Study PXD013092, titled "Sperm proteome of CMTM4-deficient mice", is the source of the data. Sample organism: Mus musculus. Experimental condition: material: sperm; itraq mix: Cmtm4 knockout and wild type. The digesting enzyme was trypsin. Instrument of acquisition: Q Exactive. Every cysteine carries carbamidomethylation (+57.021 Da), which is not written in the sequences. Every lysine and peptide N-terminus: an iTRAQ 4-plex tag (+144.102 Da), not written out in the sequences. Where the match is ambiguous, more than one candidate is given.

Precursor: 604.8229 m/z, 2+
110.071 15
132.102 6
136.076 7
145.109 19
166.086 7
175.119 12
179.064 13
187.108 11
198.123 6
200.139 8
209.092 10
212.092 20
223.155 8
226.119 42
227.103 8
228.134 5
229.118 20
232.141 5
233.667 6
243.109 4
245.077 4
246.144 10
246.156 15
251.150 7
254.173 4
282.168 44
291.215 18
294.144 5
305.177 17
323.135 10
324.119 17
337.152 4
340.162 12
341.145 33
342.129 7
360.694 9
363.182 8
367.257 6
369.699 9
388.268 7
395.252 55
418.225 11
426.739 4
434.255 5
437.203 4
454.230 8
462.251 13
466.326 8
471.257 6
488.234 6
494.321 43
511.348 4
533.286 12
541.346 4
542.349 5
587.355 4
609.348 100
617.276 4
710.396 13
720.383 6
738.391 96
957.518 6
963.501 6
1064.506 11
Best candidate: HLVDEPQNL
Posterior probability: 0.99
Other candidates: none in contention
Mods: only the fixed ones
Molecular formula: C50[13C]3H85N14[15N]O17
Monoisotopic mass: 1207.6319 Da
Share of listed intensity explained: 69%
Species: Bos taurus
Neutral mass: 1207.631 Da
Termini: one end was not made by the enzyme
Residues the ladder does not order: none
Peak labels:
110.071 15 Imm-H
132.102 6 y(1)
136.076 7 ?
145.109 19 intact tag
166.086 7 ?
175.119 12 ?
179.064 13 ?
187.108 11 ?
198.123 6 internal PQ-28
200.139 8 ?
209.092 10 internal EP-18
212.092 20 ?
223.155 8 ?
226.119 42 internal PQ
227.103 8 internal EP
228.134 5 y(2)-18
229.118 20 y(2)-17
232.141 5 ?
233.667 6 ?
243.109 4 internal QN
245.077 4 internal DE
246.144 10 y(2)
246.156 15 ?
251.150 7 ?
254.173 4 a(1)
282.168 44 b(1)
291.215 18 ?
294.144 5 ?
305.177 17 b(4)^2
323.135 10 ?
324.119 17 internal DEP-18
337.152 4 ?
340.162 12 internal PQN
341.145 33 ?
342.129 7 internal DEP
360.694 9 b(5)-18^2
363.182 8 ?
367.257 6 a(2)
369.699 9 b(5)^2
388.268 7 ?
395.252 55 b(2)
418.225 11 b(6)^2
426.739 4 ?
434.255 5 ?
437.203 4 ?
454.230 8 y(4)-17
462.251 13 ?
466.326 8 a(3)
471.257 6 y(4)
488.234 6 ?
494.321 43 b(3)
511.348 4 ?
533.286 12 ?
541.346 4 ?
542.349 5 ?
587.355 4 ?
609.348 100 b(4)
617.276 4 ?
710.396 13 a(5)
720.383 6 b(5)-18
738.391 96 b(5)
957.518 6 ?
963.501 6 b(7)
1064.506 11 ?